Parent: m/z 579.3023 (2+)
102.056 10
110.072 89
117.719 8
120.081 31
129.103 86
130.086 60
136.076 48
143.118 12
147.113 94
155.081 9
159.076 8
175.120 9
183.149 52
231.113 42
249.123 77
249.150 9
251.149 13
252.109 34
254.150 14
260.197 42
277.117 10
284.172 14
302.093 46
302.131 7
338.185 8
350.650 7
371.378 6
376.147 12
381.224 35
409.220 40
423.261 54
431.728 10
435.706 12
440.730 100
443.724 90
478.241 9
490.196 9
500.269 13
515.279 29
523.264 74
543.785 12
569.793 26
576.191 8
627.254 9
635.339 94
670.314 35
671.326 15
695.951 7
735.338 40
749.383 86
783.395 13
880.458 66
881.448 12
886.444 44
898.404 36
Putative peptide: ASLHNPDYLK
How sure: 99%
Modified residues: none | Chemical formula: C52H80N14O16 | Theoretical neutral mass: 1156.5877 Da | Precursor mass error: +2.0 ppm | Bonds covered: 8 of 9 | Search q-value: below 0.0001 | Source protein: DNA ligase (ligA, A0A3S6QMN4) | Location: 355-364 | Neutral mass: 1156.590 Da | Residues the ladder does not order: P6-D7
Annotation: 110.072 (immonium H), 129.103 (y(1)-H2O), 130.086 (y(1)-NH3), 136.076 (immonium Y), 147.113 (y(1)), 159.076 (b(2)), 251.149 (int LH), 252.109 (int HN), 254.150 (b(3)-H2O), 260.197 (y(2)), 338.185 (int SLH), 376.147 (int PDY), 381.224 (a(4)), 409.220 (b(4)), 423.261 (y(3)), 443.724 (y(7)^2), 490.196 (int NPDY), 500.269 (y(8)^2), 523.264 (b(5)), 543.785 (y(9)^2), 635.339 (y(5)), 735.338 (b(7)), 749.383 (y(6)), 886.444 (y(7)), 898.404 (b(8))

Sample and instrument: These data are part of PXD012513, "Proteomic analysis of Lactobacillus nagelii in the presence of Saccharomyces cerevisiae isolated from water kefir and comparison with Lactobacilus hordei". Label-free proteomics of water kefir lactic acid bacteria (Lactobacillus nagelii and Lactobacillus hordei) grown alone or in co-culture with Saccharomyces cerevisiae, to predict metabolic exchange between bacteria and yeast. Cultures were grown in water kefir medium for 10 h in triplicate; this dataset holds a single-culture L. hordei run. Digestion was done with trypsin. MS/MS on Q Exactive HF, fragmentation by HCD.